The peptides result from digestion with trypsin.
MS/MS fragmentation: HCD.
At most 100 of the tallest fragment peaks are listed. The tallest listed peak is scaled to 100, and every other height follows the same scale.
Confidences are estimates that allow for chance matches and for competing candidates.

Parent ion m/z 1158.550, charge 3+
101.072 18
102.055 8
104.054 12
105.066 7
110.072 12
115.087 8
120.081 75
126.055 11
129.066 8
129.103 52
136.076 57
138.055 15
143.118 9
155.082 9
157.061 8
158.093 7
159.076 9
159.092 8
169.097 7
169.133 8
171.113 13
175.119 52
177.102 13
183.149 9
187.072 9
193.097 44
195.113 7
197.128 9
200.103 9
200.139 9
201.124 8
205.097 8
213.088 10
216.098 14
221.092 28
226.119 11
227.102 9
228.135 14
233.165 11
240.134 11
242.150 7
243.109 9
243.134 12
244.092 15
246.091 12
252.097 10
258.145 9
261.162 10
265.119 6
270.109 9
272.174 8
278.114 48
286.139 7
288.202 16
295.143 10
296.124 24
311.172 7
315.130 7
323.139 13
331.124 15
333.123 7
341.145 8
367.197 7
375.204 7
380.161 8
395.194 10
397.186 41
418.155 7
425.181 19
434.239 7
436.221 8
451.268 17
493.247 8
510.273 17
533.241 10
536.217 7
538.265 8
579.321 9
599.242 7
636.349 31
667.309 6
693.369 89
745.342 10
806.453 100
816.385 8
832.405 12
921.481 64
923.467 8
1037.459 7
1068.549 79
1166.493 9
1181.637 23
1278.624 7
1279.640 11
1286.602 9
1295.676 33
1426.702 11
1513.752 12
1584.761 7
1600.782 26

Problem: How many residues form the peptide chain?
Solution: Number of residues: 31.

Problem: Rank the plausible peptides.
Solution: GYGFIEYEKAQSSQDAVSSMNLFDLGGQYLR - 99%

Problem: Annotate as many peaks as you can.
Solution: Q immonium at 101.072, E immonium at 102.055, M immonium at 104.054, F immonium at 120.081, Y immonium at 136.076, int. AV-CO at 143.118, y1-NH3 at 158.093, int. DA-CO at 159.076, int. AV at 171.113, y1 at 175.119, int. GF-CO at 177.102, int. DA at 187.072, a2 at 193.097, int. AQ at 200.103, int. KA at 200.139, int. GF at 205.097, int. QS at 216.098, b2 at 221.092, int. NL at 228.135, int. FI-CO at 233.165, int. EK-H2O at 240.134, int. GGQ at 243.109, int. IE at 243.134, int. QD at 244.092, int. MN at 246.091, int. EK at 258.145, int. FI at 261.162, b3 at 278.114, int. DAV at 286.139, y2 at 288.202, int. QDA at 315.130, int. SQD at 331.124, int. SMN at 333.123, int. NLF at 375.204, a4 at 397.186, int. SSQD at 418.155, b4 at 425.181, y3-NH3 at 434.239, y3 at 451.268, a5 at 510.273, b5 at 538.265, y4 at 579.321, y5 at 636.349, b6 at 667.309, y6 at 693.369, y7 at 806.453, y8 at 921.481, y9 at 1068.549, y10 at 1181.637, b11 at 1286.602, y11 at 1295.676, y12 at 1426.702, y13 at 1513.752, y14 at 1600.782

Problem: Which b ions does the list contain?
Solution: b2, b3, b4, b5, b6 and b11.

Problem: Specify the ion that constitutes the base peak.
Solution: m/z 806.453 = y7; the last 7 residues (LGGQYLR), charge 1+.